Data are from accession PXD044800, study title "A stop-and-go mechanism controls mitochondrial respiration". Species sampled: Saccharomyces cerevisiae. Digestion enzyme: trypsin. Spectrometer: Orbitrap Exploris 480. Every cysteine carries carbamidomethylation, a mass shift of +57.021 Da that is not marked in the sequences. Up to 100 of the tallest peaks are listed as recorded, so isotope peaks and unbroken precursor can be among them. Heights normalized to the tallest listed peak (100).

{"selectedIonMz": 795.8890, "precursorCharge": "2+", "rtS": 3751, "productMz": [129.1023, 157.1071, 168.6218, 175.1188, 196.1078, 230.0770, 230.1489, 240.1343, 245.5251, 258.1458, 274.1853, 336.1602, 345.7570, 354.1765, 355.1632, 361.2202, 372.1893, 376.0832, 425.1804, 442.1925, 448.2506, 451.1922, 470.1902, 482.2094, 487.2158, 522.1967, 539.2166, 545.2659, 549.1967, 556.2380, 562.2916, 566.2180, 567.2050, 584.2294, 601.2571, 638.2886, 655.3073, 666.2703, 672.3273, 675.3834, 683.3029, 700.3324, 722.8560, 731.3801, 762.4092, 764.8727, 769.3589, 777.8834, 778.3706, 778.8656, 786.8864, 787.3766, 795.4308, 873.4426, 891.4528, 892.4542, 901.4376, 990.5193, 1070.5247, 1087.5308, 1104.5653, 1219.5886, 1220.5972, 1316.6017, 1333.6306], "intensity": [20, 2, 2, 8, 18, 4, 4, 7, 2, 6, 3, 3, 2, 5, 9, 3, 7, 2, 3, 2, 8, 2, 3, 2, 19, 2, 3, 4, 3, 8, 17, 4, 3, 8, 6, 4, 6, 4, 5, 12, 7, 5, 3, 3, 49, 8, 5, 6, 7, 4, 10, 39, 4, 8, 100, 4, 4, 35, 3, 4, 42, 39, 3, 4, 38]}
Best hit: [+27.9949]-TKNDNVESLNSSVR (tentative); TK[+27.9949]NDNVESLNSSVR (speculative)
The fragments leave the site open.
From protein: Large ribosomal subunit protein mL43 (MRPL51, Q06090)
Labelled peaks for the first candidate: y1-H2O = 157.11; y1 = 175.12; int ND = 230.08; a2 = 230.15; b2-H2O = 240.13; b2 = 258.15; y2 = 274.19; b3-H2O = 354.18; b3-NH3 = 355.16; y3 = 361.22; b3 = 372.19; y4 = 448.25; b4-NH3 = 470.19; b4 = 487.22; y5-NH3 = 545.27; y5 = 562.29; b5-NH3 = 584.23; b5 = 601.26; a6 = 672.33; y6 = 675.38; b6-NH3 = 683.30; b6 = 700.33; y13-NH3++ = 722.86; y13++ = 731.38; y7 = 762.41; parent-H2O++ = 786.89; parent-NH3++ = 787.38; y8-H2O = 873.44; y8 = 891.45; y8 iso1 = 892.45; y9 = 990.52; y10-NH3 = 1087.53; y10 = 1104.57; y11 = 1219.59; y11 iso1 = 1220.60; y12-NH3 = 1316.60; y12 = 1333.63